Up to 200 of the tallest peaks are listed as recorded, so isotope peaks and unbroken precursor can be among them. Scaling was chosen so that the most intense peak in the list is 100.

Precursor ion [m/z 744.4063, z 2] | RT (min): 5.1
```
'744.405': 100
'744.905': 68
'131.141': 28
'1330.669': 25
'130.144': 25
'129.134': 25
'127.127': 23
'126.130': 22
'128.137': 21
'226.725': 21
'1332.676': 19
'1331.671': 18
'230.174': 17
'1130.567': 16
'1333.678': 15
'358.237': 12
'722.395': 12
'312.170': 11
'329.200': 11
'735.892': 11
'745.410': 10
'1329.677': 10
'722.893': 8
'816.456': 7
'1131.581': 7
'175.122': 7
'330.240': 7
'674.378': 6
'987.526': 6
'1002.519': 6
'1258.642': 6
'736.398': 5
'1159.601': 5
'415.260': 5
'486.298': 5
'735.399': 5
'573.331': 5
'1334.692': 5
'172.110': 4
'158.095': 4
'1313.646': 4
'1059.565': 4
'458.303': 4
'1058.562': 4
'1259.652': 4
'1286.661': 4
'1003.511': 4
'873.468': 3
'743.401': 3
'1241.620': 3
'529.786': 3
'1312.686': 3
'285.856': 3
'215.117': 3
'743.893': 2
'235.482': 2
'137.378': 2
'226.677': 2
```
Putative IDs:
1. [TMT6plex]-QGASTAAGNATPGR (confidence 0.99)
Modifications: a TMT 6/10/11-plex tag on the N-terminus
Calculated mass: 1486.7691 Da
Explained intensity: 74%
Cleavages seen: 11 of 13
Order not fixed by the main ion series: P12-G13
Annotated peaks: reporter ion 126.130, reporter ion 127.127, reporter ion 128.137, reporter ion 129.134, reporter ion 130.144, reporter ion 131.141, y1-17 158.095, y1 175.122, y2-17 215.117, whole tag 230.174, y3-17 312.170, y3 329.200, a1 330.240, b1 358.237, b2 415.260, a3 458.303, b3 486.298, b4 573.331, b5 674.378, p-18^2 735.399, p-17^2 735.892, p-17^2 isotope 736.398, p^2 744.405, p^2 isotope 744.905, p^2 2nd isotope 745.410, b7 816.456, b8 873.468, b9 987.526, y11 1002.519, y11 isotope 1003.511, b10 1058.562, b10 isotope 1059.565, y13 1130.567, y13 isotope 1131.581, b11 1159.601

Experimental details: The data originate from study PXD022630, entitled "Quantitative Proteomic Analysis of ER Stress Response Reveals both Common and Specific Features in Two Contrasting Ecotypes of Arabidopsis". The sample was sourced from Arabidopsis thaliana. The study compares the proteome response to endoplasmic reticulum stress, induced by tunicamycin, in seedlings of two Arabidopsis ecotypes (Col and Ler) differing in stress sensitivity, with a bzip28 bzip60 double mutant in the Col background as a further control. Untreated and treated seedlings were analysed in three biological replicates using TMT isobaric labelling, so each run holds a mix of conditions. Proteins were proteolysed with trypsin. The measurements used Q Exactive as the mass spectrometer and HCD for fragmentation.